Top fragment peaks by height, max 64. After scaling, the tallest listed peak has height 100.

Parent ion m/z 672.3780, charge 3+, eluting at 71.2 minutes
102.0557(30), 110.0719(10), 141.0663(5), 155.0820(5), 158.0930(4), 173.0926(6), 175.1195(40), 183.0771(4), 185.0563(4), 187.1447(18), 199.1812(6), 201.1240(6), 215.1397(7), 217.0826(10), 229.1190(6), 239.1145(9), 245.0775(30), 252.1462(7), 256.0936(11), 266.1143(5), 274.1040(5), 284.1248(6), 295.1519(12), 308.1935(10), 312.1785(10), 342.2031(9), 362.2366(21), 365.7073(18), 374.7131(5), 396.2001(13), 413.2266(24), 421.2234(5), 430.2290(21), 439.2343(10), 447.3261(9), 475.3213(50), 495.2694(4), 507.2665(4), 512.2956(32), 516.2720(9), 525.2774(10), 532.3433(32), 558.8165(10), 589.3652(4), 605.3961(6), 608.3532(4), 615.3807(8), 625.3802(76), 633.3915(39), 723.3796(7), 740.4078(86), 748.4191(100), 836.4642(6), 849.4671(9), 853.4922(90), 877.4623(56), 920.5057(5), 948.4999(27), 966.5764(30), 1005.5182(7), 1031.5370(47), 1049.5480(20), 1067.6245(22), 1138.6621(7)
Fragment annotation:
- E immonium, 102.06
- H immonium, 110.07
- internal-AT-H2O, 155.08
- y_1-NH3, 158.09
- internal-AT, 173.09
- y_1, 175.12
- internal-TI-CO, 187.14
- internal-VT, 201.12
- internal-TI, 215.14
- internal-TD, 217.08
- internal-ID, 229.12
- internal-TH, 239.11
- internal-DE, 245.08
- internal-GTD-H2O, 256.09
- internal-GTD, 274.10
- y_2-NH3, 295.15
- y_2, 312.18
- internal-IID, 342.20
- b_1, 362.24
- y_3-NH3, 396.20
- y_3, 413.23
- a_2, 447.33
- b_2, 475.32
- y_4-NH3, 495.27
- y_4, 512.30
- b_3, 532.34
- a_4, 605.40
- y_5-NH3, 608.35
- b_4-H2O, 615.38
- y_5, 625.38
- b_4, 633.39
- y_6-NH3, 723.38
- y_6, 740.41
- b_5, 748.42
- y_7-NH3, 836.46
- a_6, 849.47
- y_7, 853.49
- b_6, 877.46
- a_7, 920.51
- b_7, 948.50
- y_8, 966.58
- b_8-H2O, 1031.54
- b_8, 1049.55
- y_9, 1067.62
- y_10, 1138.66
Possible identities:
1. [+304.2071]-GIGTDEATIIDIVTHR [99%]
Modified residues: a TMTpro tag on the N-terminus
Elemental formula: C81[13C]7H148N22[15N]2O29
Bond coverage: 15 of 15
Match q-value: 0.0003
Order not shown by the fragments: none

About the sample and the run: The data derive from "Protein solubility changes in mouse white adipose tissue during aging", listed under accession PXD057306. The analysed material came from Mus musculus. The sample: run type: fraction series; material: white adipose tissue; fraction: basic pH reverse phase fraction 40. Enzyme used for proteolysis: trypsin. Instrument used: Q Exactive HF. Fragmentation used: HCD.